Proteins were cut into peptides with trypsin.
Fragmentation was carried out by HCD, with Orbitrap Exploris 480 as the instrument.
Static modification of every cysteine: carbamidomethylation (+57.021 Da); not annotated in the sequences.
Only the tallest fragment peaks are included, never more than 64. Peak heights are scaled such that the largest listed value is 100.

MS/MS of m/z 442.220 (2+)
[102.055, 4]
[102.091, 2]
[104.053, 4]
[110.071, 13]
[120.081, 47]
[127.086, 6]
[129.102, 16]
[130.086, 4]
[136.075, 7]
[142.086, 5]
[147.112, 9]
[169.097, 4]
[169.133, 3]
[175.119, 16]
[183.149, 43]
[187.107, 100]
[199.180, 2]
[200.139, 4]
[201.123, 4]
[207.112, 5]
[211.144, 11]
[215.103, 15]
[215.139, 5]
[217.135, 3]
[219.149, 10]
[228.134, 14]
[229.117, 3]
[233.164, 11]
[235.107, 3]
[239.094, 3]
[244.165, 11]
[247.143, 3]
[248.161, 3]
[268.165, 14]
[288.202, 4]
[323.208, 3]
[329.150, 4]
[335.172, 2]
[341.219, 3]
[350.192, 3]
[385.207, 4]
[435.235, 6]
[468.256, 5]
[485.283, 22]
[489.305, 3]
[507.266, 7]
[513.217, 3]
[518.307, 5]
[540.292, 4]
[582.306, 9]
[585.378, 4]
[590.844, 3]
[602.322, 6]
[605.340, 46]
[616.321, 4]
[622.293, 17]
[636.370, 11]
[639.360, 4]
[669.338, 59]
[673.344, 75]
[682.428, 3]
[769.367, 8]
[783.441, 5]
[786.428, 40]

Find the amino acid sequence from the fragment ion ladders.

The neutral mass of the precursor (m/z 442.220, 2+) is 882.425 Da.

Series: y; read from: C-terminus; start: water plus a proton (19.018):
y1 175.119: +156.101 = R
y2 288.202: +113.083 = L/I
y3 435.235: +147.033 = M(+15.99)
y4 582.306: +147.071 = F
y5 669.338: +87.032 = S
MH+ minus the last y ion: 214.09 = possibly D + V

Partial sequence: <gap 214.09>SFM(ox)LR. Any L could be I.

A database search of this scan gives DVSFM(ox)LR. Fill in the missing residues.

The gap of 214.09 is DV, calculated 214.095.
The peptide's calculated mass is 882.427 Da.

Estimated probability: 99%
Assigned peaks: 187.107: a2; 669.338: y5; 120.081: imm. F; 605.340: y5-CH4SO; 175.119: y1; 215.103: b2; 582.306: y4; 435.235: y3; 518.307: y4-CH4SO; 288.202: y2; 104.053: imm. M; 335.172: y5++